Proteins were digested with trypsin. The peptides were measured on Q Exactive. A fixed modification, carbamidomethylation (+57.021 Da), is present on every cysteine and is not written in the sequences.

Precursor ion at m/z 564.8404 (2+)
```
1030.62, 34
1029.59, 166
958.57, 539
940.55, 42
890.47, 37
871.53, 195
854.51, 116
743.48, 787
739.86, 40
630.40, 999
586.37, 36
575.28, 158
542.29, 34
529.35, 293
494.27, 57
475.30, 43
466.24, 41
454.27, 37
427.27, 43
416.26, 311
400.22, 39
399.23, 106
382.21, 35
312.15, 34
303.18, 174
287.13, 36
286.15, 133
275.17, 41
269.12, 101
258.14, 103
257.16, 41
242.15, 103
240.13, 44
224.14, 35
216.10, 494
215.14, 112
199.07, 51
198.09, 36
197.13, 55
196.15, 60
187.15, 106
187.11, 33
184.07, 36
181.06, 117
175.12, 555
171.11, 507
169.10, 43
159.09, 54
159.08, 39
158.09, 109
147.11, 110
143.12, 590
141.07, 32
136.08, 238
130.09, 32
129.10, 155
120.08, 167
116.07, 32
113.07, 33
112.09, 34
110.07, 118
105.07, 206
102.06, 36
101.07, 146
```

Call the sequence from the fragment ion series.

Given a precursor m/z of 564.8404 and a charge of 2+, the neutral mass equals 1127.666 Da.

The y series is read from the C-terminus and starts from water plus a proton (19.018):
y1 175.12: +156.10 = R
y2 303.18: +128.06 = Q
y3 416.26: +113.08 = L/I
y4 529.35: +113.09 = L/I
y5 630.40: +101.05 = T
y6 743.48: +113.08 = L/I
y7 871.53: +128.05 = Q
y8 958.57: +87.04 = S
y9 1029.59: +71.02 = A
From the final y ion to the full peptide (MH+): 99.08 = V

For the b series, read from the N-terminus and start from a proton (1.007):
b2 171.11: +170.10 = a gap consistent with A + V, or G + L/I
b3 258.14: +87.03 = S

For the matched peptide, VASQLTLLQR, the calculated mass is 1127.666 Da. The ladders do not distinguish L from I.

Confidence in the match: 99%
Fragment annotation: immonium Q at 101.07; immonium R-NH3 at 112.09; int(AS-H2O) at 141.07; a2 at 143.12; y1-NH3 at 158.09; int(AS) at 159.08; b2 at 171.11; y1 at 175.12; int(LT-CO) at 187.15; int(LT-H2O) at 197.13; int(SQ-H2O) at 198.09; int(LT) at 215.14; int(SQ) at 216.10; b3-H2O at 240.13; int(QL) at 242.15; b3 at 258.14; int(ASQ-H2O) at 269.12; y2-NH3 at 286.15; int(ASQ) at 287.13; y2 at 303.18; y3-NH3 at 399.23; int(ASQL) at 400.22; y3 at 416.26; y7-H2O++ at 427.27; y4 at 529.35; y5 at 630.40; y6 at 743.48; y7-NH3 at 854.51; y7 at 871.53; y8-H2O at 940.55; y8 at 958.57; y9 at 1029.59